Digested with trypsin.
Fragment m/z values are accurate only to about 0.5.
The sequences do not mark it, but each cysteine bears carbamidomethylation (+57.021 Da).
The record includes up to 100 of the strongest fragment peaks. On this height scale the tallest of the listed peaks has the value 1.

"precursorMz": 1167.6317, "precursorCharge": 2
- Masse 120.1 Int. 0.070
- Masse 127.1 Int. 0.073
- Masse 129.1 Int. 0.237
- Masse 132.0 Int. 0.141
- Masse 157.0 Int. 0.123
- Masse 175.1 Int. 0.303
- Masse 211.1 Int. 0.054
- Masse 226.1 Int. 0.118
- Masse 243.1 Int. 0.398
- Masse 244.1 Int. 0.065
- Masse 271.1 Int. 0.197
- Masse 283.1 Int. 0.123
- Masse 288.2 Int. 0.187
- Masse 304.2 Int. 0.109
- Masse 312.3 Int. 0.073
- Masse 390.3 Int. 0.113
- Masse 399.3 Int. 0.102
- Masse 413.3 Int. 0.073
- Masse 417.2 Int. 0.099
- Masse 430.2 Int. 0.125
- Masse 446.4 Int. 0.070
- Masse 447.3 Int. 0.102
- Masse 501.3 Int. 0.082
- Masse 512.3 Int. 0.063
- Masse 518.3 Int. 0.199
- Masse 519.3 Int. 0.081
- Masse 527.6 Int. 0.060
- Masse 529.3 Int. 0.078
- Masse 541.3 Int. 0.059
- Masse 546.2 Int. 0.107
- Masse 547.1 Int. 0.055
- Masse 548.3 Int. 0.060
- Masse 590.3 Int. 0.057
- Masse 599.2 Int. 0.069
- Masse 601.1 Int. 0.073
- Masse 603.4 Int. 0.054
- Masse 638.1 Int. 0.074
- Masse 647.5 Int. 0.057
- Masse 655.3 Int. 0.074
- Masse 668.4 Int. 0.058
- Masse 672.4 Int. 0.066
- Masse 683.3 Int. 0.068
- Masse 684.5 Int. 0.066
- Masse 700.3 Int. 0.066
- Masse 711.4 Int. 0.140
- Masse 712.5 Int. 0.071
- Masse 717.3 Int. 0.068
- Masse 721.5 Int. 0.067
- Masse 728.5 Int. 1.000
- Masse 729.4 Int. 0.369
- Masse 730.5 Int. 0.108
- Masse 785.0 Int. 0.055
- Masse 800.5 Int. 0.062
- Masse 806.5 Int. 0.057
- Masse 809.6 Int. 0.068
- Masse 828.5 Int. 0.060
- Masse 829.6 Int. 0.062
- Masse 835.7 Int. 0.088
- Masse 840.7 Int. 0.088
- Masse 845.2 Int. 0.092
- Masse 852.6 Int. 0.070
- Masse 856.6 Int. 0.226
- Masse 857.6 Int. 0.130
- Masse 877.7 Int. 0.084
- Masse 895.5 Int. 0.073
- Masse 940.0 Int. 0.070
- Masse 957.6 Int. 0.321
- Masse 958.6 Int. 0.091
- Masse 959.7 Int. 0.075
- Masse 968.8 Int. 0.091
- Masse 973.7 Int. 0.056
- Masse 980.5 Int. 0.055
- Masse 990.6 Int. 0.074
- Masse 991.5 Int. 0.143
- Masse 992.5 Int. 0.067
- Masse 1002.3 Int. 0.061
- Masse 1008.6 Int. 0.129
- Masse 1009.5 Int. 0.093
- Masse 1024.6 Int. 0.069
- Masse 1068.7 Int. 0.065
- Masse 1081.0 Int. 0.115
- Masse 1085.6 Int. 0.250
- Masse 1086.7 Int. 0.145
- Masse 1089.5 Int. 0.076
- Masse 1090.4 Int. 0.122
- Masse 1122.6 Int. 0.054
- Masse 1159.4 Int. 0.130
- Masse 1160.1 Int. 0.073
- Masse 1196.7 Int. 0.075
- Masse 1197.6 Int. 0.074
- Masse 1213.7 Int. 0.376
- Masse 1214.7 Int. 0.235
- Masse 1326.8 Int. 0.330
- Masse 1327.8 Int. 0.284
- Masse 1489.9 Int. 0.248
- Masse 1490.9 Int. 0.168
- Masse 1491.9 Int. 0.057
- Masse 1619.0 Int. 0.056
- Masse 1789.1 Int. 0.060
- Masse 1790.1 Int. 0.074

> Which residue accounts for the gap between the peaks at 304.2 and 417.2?
The separation is 113.0, consistent with leucine or isoleucine (L/I) at residue mass 113.1.

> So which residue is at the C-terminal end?
That is arginine (R).

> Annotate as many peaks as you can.
m/z 120.1: imm. F
m/z 129.1: a2+
m/z 157.0: b2+
m/z 175.1: y1+
m/z 243.1: a3+
m/z 271.1: b3+
m/z 304.2: y2+
m/z 399.3: b4+
m/z 417.2: y3+
m/z 501.3: y4-NH3+
m/z 518.3: y4+
m/z 519.3: y4+ isotope
m/z 529.3: b5-NH3+
m/z 546.2: b5+
m/z 603.4: b6+
m/z 700.3: b7-NH3+
m/z 711.4: y6-NH3+
m/z 712.5: y6-NH3+ isotope
m/z 717.3: b7+
m/z 728.5: y6+
m/z 729.4: y6+ isotope
m/z 809.6: y13++
m/z 828.5: b8-NH3+
m/z 856.6: y7+
m/z 857.6: y7+ isotope
m/z 957.6: y8+
m/z 958.6: y8+ isotope
m/z 968.8: y16++
m/z 980.5: a9+
m/z 990.6: b9-H2O+
m/z 991.5: b9-NH3+
m/z 992.5: b9-NH3+ isotope
m/z 1008.6: b9+
m/z 1009.5: b9+ isotope
m/z 1068.7: y9-NH3+
m/z 1085.6: y9+
m/z 1086.7: y9+ isotope
m/z 1089.5: y18++
m/z 1196.7: y10-NH3+
m/z 1213.7: y10+
m/z 1214.7: y10+ isotope
m/z 1326.8: y11+
m/z 1327.8: y11+ isotope
m/z 1489.9: y12+
m/z 1490.9: y12+ isotope

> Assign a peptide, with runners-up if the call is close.
GVNQFGNKYIQQTKPLTLER
Assignment confidence: 99%
Close rivals: none

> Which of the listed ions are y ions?
y1, y2, y3, y4, y6, y7, y8, y9, y10, y11, y12, y13, y16 and y18.

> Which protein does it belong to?
Cleavage and polyadenylation specificity factor subunit 5 (Nudt21, Q9CQF3), residues 16 to 35.